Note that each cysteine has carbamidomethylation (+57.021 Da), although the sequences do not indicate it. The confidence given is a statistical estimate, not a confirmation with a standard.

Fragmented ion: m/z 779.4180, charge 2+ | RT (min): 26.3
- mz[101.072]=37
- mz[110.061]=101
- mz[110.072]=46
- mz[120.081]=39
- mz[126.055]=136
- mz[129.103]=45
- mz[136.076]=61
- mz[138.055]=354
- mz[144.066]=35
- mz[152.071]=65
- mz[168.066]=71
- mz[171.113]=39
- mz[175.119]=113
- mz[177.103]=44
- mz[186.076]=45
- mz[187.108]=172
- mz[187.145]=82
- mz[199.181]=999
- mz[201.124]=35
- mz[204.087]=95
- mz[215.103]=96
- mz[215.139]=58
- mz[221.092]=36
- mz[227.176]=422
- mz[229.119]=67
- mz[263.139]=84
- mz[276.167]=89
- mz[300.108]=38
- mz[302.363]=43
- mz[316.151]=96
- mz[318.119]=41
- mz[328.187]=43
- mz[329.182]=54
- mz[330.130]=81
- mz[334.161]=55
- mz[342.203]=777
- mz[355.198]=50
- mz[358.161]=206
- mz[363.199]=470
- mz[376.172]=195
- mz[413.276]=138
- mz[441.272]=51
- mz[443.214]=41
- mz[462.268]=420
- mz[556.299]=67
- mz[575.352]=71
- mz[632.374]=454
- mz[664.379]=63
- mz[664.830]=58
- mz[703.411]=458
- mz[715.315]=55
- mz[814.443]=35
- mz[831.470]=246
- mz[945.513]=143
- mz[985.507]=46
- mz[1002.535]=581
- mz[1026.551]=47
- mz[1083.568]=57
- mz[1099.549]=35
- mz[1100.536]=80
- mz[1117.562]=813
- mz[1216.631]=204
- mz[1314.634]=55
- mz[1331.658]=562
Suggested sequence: LIDVDGNQAGIVSTR 0.99
Molecular formula: C65H112N20O24; Calculated monoisotopic mass: 1556.8158 Da; Precursor mass error: +3.6 ppm; Intensity explained: 76%; Protein: Translation initiation factor IF-3 (infC, Q5X1H4); Location: 25-39; Taxon: Legionella pneumophila; Measured neutral mass: 1556.821 Da; Order taken from the database: none
Fragment annotation:
175.119,y1
276.167,y2
363.199,y3
462.268,y4
575.352,y5
632.374,y6
703.411,y7
831.470,y8
945.513,y9
1002.535,y10
1117.562,y11
1216.631,y12
1331.658,y13
227.176,b2
342.203,b3
441.272,b4
556.299,b5
814.443,y8-NH3
985.507,y10-NH3
1099.549,y11-H2O
1100.536,y11-NH3
1314.634,y13-NH3
199.181,a2
413.276,a4
171.113,int. GI
187.108,int. VS
201.124,int. ID-CO
215.103,int. DV
229.119,int. ID
328.187,int. IDV
330.130,int. DVD
443.214,int. IDVD
101.072,Imm-Q

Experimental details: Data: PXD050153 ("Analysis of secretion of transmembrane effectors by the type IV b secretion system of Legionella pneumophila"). The sample material stems from Legionella pneumophila. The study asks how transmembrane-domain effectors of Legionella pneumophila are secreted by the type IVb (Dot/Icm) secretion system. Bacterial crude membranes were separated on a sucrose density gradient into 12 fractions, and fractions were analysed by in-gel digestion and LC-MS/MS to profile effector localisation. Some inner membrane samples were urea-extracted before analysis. Digestion: trypsin. Run on Q Exactive, fragmented with HCD.